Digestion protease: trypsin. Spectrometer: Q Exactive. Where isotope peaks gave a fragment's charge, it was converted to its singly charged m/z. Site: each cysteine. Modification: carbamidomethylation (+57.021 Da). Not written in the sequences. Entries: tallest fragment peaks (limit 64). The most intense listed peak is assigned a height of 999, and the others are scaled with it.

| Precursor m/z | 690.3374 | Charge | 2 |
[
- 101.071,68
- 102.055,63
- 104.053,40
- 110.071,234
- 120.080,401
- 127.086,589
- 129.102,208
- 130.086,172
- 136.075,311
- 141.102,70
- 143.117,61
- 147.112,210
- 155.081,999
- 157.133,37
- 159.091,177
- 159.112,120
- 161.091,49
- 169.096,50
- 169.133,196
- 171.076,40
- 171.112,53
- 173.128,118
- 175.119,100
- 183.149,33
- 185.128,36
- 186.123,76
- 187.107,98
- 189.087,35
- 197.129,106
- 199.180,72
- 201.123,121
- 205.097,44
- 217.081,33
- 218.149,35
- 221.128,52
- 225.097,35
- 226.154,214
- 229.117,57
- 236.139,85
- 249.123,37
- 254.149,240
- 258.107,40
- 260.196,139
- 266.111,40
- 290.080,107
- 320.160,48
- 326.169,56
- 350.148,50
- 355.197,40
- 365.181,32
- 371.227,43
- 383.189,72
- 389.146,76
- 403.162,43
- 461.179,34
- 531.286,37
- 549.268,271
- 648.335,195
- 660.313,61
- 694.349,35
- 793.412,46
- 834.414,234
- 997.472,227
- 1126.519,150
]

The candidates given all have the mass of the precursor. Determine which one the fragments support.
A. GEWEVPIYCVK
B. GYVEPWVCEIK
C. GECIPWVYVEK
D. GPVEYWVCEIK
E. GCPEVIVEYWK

D, which is GPVEYWVCEIK. The counts of b and y ions that match are 1 for A, 6 for B, 1 for C, 10 for D and 1 for E.

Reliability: high, 99%
Identified fragments: 155.081 is b2, 127.086 is a2, 136.075 is imm(Y), 549.268 is y4, 254.149 is b3, 834.414 is y6, 997.472 is y7, 226.154 is a3, 147.112 is y1, 129.102 is y1-18, 169.133 is internal PV-28, 648.335 is y5, 159.091 is imm(W), 130.086 is y1-17, 1126.519 is y8, 260.196 is y2, 201.123 is internal VE-28, 290.080 is internal CE, 197.129 is internal PV, 236.139 is b3-18, 389.146 is internal VCE, 383.189 is b4, 102.055 is imm(E), 229.117 is internal VE, 326.169 is internal PVE, 350.148 is internal YW, 371.227 is y3-18, 403.162 is internal CEI, 355.197 is a4, 365.181 is b4-18